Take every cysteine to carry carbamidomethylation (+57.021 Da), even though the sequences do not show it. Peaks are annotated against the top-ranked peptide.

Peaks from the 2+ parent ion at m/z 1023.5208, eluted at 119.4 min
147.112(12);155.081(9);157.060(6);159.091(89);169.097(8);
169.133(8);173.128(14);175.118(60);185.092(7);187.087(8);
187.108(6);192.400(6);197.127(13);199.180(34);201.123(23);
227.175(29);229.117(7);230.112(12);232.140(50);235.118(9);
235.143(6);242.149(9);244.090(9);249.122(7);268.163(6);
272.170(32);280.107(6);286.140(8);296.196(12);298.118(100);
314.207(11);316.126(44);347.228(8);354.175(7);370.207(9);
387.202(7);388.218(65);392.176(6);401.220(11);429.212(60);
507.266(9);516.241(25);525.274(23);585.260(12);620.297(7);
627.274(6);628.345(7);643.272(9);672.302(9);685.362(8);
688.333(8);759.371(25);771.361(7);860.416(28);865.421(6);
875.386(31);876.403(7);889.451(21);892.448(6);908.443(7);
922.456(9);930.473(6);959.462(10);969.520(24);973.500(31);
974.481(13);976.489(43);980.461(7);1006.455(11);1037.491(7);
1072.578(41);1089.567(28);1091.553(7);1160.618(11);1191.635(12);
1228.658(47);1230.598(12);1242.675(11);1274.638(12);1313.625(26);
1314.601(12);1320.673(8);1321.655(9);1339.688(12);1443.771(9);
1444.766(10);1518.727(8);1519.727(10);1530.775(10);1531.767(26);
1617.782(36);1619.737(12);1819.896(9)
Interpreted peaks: 147.112 -> y1+ | 159.091 -> W immonium | 173.128 -> int LS-CO | 185.092 -> int PS | 187.108 -> y2-NH3+ | 201.123 -> int LS | 235.118 -> int HP | 296.196 -> int VLT-H2O | 298.118 -> b2-H2O+ | 314.207 -> int VLT | 316.126 -> b2+ | 370.207 -> y4-H2O+ | 387.202 -> int WLS | 388.218 -> y4+ | 401.220 -> a3+ | 429.212 -> b3+ | 507.266 -> y5-H2O+ | 516.241 -> b4+ | 525.274 -> y5+ | 585.260 -> b5-H2O+ | 672.302 -> b6-H2O+ | 688.333 -> y6+ | 759.371 -> y7+ | 860.416 -> y8+ | 875.386 -> b8+ | 973.500 -> y9+ | 1072.578 -> y10+ | 1228.658 -> y12+ | 1339.688 -> y13-NH3+ | 1443.771 -> y14+ | 1444.766 -> y14+ iso1 | 1530.775 -> y15+ | 1617.782 -> y16+
Ranked matches:
1) [Acetyl]-SWLSSSQGVVLTAYHPSGK	near certain, 99%
Formula: C92H140N24O29
Error: +2.6 ppm
Share of listed intensity explained: 52%
Backbone bonds with an ion: 14 of 18
Protein match: Rho GTPase-activating protein 18 (ARHGAP18, Q8N392)
Residues whose order the peaks leave open: S1-W2, S6-Q7, P16-G18

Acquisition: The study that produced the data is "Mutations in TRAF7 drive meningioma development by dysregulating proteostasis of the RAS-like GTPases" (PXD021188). The specimen is from Homo sapiens. Tryptic digests of meningeal cells; about 3 µg peptides on an Ultimate 3000 RSLCnano with in-house C18 column and 140 min gradient, coupled to a Q Exactive HF; data-dependent top-16 acquisition, positive mode, HCD. Conditions of this sample: material: primary meningeal cells; extract: tryptic digest, total proteome. The digest was prepared with trypsin. Spectra were acquired on Q Exactive HF.